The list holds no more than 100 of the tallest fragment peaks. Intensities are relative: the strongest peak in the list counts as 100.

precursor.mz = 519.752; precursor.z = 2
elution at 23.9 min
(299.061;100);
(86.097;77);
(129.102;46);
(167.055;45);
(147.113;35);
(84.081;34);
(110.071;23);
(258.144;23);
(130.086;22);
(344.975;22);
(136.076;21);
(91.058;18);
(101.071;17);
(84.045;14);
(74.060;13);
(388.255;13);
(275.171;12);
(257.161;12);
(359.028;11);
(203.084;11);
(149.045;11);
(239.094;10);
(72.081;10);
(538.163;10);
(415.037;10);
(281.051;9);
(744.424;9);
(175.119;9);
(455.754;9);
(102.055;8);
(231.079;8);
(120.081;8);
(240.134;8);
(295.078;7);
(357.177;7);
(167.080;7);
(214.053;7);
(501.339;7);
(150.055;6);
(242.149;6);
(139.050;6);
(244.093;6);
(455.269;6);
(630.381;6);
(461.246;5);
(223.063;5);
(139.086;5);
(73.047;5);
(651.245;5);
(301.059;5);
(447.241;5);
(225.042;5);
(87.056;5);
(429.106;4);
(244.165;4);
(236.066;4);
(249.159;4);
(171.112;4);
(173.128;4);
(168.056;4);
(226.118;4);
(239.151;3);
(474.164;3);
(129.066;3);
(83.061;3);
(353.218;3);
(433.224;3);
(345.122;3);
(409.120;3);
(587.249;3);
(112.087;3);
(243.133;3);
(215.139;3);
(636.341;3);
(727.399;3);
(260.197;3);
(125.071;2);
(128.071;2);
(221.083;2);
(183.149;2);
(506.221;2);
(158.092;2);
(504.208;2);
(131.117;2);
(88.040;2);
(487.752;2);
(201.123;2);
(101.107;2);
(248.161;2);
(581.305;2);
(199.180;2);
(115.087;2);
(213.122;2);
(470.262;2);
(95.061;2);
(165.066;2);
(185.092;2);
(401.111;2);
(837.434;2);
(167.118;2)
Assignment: M[+15.9949]M[+15.9949]NELLQK
P(correct): 0.99
PTMs: oxidation on M1 and oxidation on M2; Calculated mass: 1037.4886 Da; Bond coverage: 6 of 7; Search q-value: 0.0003; Organism: Saccharomyces cerevisiae; Observed mass: 1037.489 Da
Peak labels: 84.045: imm E-H2O, 84.081: imm K-NH3, 86.097: imm L/I, 87.056: imm N, 101.071: imm Q, 101.107: imm K, 102.055: imm E, 129.102: y1-H2O+, 130.086: y1-NH3+, 147.113: y1+, 231.079: b2-CH4SO+, 257.161: y2-H2O+, 258.144: y2-NH3+, 275.171: y2+, 295.078: b2+, 345.122: b3-CH4SO+, 357.177: NEL internal, 388.255: y3+, 409.120: b3+, 470.262: NELL internal, 474.164: b4-CH4SO+, 487.752: precursor-CH4SO++, 501.339: y4+, 504.208: M[+15.9949]NEL internal, 538.163: b4+, 587.249: b5-CH4SO+, 630.381: y5+, 651.245: b5+, 727.399: y6-NH3+, 744.424: y6+

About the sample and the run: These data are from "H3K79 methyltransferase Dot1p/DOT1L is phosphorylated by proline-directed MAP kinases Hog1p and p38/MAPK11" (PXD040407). This sample is of Saccharomyces cerevisiae origin. The sample: material: purified Dot1p protein (gel band). Protease: trypsin. MS instrument: Q Exactive HF.